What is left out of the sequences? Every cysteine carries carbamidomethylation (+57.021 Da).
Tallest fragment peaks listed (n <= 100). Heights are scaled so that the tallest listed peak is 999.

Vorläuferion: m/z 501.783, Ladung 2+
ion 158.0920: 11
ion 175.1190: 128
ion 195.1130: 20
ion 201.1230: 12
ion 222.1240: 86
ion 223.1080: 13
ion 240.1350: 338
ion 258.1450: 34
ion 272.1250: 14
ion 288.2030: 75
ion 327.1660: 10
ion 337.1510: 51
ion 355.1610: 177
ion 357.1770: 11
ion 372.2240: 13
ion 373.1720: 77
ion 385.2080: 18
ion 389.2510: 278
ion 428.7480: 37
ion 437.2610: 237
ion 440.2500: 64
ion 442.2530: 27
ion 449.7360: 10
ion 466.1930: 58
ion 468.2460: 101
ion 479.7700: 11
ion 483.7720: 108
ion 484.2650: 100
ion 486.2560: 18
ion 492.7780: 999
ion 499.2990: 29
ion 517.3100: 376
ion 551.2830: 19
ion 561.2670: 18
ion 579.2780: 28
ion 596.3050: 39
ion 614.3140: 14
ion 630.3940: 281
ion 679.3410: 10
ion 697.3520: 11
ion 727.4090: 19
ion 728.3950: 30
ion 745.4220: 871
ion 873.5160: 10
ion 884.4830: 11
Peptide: EKDLQTLR (prob. 0.99)
Modifications: none; Chemical formula: C42H75N13O15; Theoretical neutral mass: 1001.5506 Da; Share of listed intensity explained: 86%; Bonds covered: 7 of 7; Protein match: HTH La-type RNA-binding domain-containing protein (TGME49_268950, S8G965); Position in protein: 308-315; Organism: Toxoplasma gondii; Observed mass: 1001.551 Da
Peaks accounted for:
175.1190	y1
288.2030	y2
389.2510	y3
517.3100	y4
630.3940	y5
745.4220	y6
873.5160	y7
437.2610	y7^2
258.1450	b2
373.1720	b3
486.2560	b4
614.3140	b5
158.0920	y1-NH3
372.2240	y3-NH3
499.2990	y4-H2O
727.4090	y6-H2O
728.3950	y6-NH3
428.7480	y7-NH3^2
240.1350	b2-H2O
355.1610	b3-H2O
468.2460	b4-H2O
596.3050	b5-H2O
697.3520	b6-H2O
492.7780	prec-H2O^2
357.1770	int(DLQ)

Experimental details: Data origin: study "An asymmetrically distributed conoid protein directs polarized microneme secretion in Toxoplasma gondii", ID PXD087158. Organism of origin: Toxoplasma gondii ME49. Sample conditions: extract: streptavidin enrichment of biotinylated proteins, in-gel tryptic digest. The enzyme used for digestion was trypsin.